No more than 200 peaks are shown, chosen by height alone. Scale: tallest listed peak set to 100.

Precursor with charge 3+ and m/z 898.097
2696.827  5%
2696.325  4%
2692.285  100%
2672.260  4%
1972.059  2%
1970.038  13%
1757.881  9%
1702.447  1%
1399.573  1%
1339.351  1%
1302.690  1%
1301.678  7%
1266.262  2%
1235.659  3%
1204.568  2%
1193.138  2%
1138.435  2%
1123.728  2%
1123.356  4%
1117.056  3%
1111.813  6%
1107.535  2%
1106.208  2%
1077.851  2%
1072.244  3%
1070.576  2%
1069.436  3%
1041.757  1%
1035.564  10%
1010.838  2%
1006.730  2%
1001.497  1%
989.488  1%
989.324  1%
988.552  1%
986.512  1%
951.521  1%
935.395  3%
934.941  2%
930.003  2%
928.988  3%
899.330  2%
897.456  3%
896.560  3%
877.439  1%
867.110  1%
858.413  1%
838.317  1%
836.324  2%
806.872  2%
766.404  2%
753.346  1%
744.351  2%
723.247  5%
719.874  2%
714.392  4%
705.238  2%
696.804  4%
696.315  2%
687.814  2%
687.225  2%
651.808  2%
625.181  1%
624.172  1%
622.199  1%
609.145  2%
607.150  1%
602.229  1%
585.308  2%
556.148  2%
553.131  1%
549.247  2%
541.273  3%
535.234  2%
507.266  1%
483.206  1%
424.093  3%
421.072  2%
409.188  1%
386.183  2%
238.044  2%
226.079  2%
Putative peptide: C(cys)SNEAVLVATFHPTDPTVLITC(cam)GK
Estimated confidence: 40%
Next best: something unlisted 60%
Observed mass: 2691.269 Da
Labelled peaks:
* 2692.285 = prec
* 1970.038 = y18
* 1757.881 = y16
* 1301.678 = y12
* 723.247 = b6
* 928.988 = y17(2+)
* 424.093 = b3
* 935.395 = b8
* 1235.659 = y23(2+)
* 705.238 = b6-H2O
* 719.874 = y13(2+)
* 836.324 = b7
* 696.315 = b12(2+)
* 386.183 = internal-TFH
* 1070.576 = y20(2+)
* 607.150 = b5-NH3
* 624.172 = b5
* 553.131 = b4
* 1302.690 = y12 M+1
* 988.552 = y9

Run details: The biological source of the sample is Homo sapiens. The digestion used trypsin. Instrument | timsTOF Pro. Fragments with a clear isotope pattern were recalculated as singly charged ions.